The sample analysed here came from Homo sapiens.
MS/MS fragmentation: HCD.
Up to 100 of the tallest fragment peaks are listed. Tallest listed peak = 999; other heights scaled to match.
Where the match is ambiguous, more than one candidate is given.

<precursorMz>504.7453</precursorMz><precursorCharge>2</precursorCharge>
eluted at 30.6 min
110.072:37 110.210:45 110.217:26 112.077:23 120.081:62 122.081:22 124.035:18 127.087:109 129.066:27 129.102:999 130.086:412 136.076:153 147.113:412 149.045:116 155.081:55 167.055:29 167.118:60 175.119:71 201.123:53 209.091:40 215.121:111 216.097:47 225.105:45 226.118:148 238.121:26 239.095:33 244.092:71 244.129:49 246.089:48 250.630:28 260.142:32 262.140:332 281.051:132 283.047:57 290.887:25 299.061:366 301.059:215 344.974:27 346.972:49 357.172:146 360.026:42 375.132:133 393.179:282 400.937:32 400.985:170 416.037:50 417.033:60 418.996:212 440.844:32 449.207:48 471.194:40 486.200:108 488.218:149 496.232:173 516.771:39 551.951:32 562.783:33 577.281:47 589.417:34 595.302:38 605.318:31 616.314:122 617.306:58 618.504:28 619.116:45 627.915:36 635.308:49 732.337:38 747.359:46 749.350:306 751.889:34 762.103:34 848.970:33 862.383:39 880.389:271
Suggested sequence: KMNEIMDK - 99%
PTMs: none; Formula: C41H73N11O14S2; Precursor error: -1.9 ppm; Explained intensity: 51%; Bond coverage: 6 of 7; From protein: BRCA2 and CDKN1A-interacting protein (BCCIP, Q9P287); Stretches of unproven order: E4-I5
Annotation: 129.102 y1-H2O, 130.086 y1-NH3, 147.113 y1, 244.129 y2-H2O, 260.142 b2, 262.140 y2, 375.132 int(MNE), 393.179 y3, 486.200 b4-NH3, 488.218 int(MNEI), 496.232 prec-NH3^2, 616.314 b5, 635.308 y5, 747.359 b6, 749.350 y6, 862.383 b7, 880.389 y7